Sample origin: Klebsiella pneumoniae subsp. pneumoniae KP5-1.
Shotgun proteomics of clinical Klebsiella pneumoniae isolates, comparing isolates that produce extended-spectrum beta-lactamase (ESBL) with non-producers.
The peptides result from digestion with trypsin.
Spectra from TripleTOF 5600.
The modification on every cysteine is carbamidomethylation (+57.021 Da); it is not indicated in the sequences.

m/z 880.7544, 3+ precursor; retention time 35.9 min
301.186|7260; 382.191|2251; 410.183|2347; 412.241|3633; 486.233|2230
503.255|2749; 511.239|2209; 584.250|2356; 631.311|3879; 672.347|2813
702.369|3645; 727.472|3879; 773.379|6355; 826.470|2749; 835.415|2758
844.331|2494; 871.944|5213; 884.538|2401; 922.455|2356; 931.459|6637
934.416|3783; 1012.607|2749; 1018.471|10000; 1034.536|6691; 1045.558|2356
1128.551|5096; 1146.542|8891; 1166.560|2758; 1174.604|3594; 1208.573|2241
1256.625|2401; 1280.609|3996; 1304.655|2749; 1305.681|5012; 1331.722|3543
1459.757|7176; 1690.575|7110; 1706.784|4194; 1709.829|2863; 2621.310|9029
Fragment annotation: 503.26 -> y5, 631.31 -> y6 +Q, 702.37 -> y7 +A, 773.38 -> y8 +A, 931.46 -> y10 +GT, 1018.47 -> y11 +S, 1146.54 -> y12 +Q, 672.35 -> b5, 835.42 -> b6 +Y, 922.46 -> b7 +S, 1166.56 -> b9 +LM, 1280.61 -> b10 +N, 1709.83 -> b14, 934.42 -> b16^2+ +GT, 486.23 -> y5-17, 1128.55 -> y12-18
Ranked matches:
- IEKDWYSLMNTIQSGTAAQADAAR: 99%
Mods: none | Chemical formula: C113H178N32O39S | Theoretical neutral mass: 2639.2650 Da | Precursor mass error: -8.9 ppm | Intensity explained: 43% | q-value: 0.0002 | Order taken from the database: I1-W5, L8-M9, T11-I12, G15-T16, A20-R24